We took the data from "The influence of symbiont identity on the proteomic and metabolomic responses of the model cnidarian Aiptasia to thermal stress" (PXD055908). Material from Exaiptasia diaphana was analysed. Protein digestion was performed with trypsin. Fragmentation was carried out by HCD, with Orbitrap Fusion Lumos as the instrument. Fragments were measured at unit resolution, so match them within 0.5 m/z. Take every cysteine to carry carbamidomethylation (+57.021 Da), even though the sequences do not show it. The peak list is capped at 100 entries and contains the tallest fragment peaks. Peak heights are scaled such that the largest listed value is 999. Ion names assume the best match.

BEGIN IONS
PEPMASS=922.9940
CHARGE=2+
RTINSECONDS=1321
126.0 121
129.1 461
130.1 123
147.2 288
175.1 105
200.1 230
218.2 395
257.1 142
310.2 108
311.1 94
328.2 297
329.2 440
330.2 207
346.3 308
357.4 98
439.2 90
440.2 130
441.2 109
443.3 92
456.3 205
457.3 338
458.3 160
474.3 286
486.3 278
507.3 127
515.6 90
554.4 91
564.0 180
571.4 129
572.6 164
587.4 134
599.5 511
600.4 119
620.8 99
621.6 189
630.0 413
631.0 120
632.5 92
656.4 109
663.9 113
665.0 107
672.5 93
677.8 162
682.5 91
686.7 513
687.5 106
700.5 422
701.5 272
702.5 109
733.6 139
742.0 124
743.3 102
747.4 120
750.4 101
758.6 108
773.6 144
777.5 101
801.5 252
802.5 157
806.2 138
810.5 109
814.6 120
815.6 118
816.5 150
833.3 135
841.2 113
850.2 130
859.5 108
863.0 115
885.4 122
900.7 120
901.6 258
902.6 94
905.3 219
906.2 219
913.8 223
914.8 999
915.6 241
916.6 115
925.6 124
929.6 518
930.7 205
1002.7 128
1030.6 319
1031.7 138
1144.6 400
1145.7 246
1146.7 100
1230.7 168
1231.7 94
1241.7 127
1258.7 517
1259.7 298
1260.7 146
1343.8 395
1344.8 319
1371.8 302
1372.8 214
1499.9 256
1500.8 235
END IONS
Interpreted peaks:
- y(1) +K, 147.2
- y(2) +A, 218.2
- y(3) +Q, 346.3
- y(4) +Q, 474.3
- y(5) +L, 587.4
- y(6) +N, 701.5
- y(8) +TN, 916.6
- y(10) +TQ, 1145.7
- b(3) +RVT, 357.4
- b(4) +E, 486.3
- b(5) +L, 599.5
- b(6) +T, 700.5
- b(7) +T, 801.5
- b(8) +Q, 929.6
- b(9) +T, 1030.6
- b(10) +N, 1144.6
- b(11) +N, 1258.7
- b(11)++, 630.0
- b(12) +L, 1371.8
- b(12)++, 686.7
- b(13) +Q, 1499.9
- y(4)-NH3, 457.3
- b(6)-H2O, 682.5
- b(11)-NH3, 1241.7
- a(1), 129.1
- a(3), 329.2
- a(5), 571.4
- a(6), 672.5
- a(7), 773.6
- a(8), 901.6
- a(9), 1002.7
- b(5) 13C, 600.4
- y(6) 13C, 702.5
- b(7) 13C, 802.5
- b(8) 13C, 930.7
- b(9) 13C, 1031.7
- y(10) 13C, 1146.7
- b(11) 13C, 1259.7
- b(12) 13C, 1372.8
- b(13) 13C, 1500.8
Putative IDs:
  RVTELTTQTNNLQQAK, 99%
PTMs: none | Elemental formula: C76H133N25O28 | Intensity explained: 53% | Bond coverage: 13 of 15 | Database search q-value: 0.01 | Observed mass: 1843.973 Da | Residues whose order the peaks leave open: R1-T3